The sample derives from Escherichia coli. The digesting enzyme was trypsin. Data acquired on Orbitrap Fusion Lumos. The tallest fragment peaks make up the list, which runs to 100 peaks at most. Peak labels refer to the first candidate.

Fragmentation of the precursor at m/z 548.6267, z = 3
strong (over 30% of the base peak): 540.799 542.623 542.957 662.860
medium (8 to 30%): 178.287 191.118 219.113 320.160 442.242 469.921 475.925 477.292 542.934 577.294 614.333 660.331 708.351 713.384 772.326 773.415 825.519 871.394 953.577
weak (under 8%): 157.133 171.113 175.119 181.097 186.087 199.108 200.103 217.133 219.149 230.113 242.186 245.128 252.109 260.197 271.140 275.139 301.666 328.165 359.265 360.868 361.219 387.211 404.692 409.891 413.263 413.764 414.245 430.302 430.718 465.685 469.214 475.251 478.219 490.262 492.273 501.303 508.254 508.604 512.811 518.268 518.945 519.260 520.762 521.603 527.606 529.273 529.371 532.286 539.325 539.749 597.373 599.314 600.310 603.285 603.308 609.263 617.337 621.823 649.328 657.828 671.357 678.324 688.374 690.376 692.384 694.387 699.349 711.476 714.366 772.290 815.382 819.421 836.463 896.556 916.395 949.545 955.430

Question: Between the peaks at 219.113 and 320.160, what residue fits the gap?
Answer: A residue mass of 101.048, that of threonine (T), matches the observed gap of 101.047.

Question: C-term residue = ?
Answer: That is arginine (R).

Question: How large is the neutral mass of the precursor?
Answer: Computed: 1642.858 Da. Method: (m/z − 1.00728) × 3.

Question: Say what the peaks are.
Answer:
ion	m/z
y1	175.119
y6++	301.666
y9++	492.273
y10++	540.799
y11++	614.333
y12++	662.860
y12+++	442.242
y13++	713.384
y13+++	475.925
b2	219.113
b3	320.160
y10-NH3++	532.286
a2	191.118
p-H2O+++	542.623
int(TP-CO)	171.113
int(TP-H2O)	181.097
int(TP)	199.108
int(PF-CO)	217.133
int(ASA)	230.113
int(PF)	245.128
p-H2O+++ isotope	542.957

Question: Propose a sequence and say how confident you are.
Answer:
1. AFTPFPPRQPTASAR (99%)